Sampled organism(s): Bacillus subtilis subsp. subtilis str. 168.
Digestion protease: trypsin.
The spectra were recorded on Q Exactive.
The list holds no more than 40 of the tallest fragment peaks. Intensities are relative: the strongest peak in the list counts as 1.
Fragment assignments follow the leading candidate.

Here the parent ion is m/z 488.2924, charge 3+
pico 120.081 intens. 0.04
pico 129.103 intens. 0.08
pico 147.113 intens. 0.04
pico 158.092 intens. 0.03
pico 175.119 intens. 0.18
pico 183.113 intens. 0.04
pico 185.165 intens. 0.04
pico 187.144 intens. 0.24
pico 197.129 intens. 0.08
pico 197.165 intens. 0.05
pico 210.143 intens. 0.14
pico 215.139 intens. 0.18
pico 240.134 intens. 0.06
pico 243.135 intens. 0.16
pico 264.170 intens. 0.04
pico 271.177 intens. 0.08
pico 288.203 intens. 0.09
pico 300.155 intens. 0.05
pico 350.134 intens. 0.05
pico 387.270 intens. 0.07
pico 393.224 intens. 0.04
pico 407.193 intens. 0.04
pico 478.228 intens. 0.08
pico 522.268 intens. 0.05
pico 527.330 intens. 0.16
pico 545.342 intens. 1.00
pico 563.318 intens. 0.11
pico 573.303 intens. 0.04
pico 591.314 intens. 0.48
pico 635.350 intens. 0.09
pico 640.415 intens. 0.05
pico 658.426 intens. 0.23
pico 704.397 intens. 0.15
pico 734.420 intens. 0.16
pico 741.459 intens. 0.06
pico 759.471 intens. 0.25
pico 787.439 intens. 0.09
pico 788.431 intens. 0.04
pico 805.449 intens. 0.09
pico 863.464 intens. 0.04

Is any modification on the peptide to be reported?
No.

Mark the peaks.
y1 +R at 175.119, y2 +I at 288.203, y3 +V at 387.270, y5 +GT at 545.342, y6 +L at 658.426, y7 +T at 759.471, b3 +KYD at 407.193, b4 +A at 478.228, b5 +I at 591.314, b6 +I at 704.397, b7 +T at 805.449, y1-NH3 at 158.092, y2-NH3 at 271.177, y5-H2O at 527.330, y6-H2O at 640.415, y7-H2O at 741.459, b5-H2O at 573.303, b7-H2O at 787.439, a2 at 264.170, a5 at 563.318, IT-CO internal at 187.144, IT-H2O internal at 197.129, IT internal at 215.139, DAI internal at 300.155, YDA internal at 350.134

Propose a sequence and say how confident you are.
KYDAIITLGTVIR - 99%

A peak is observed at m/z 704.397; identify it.
The ion b6 gives the peak at m/z 704.397; it corresponds to the first 6 residues (KYDAII), charge 1+.

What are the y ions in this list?
y1, y2, y3, y5, y6 and y7.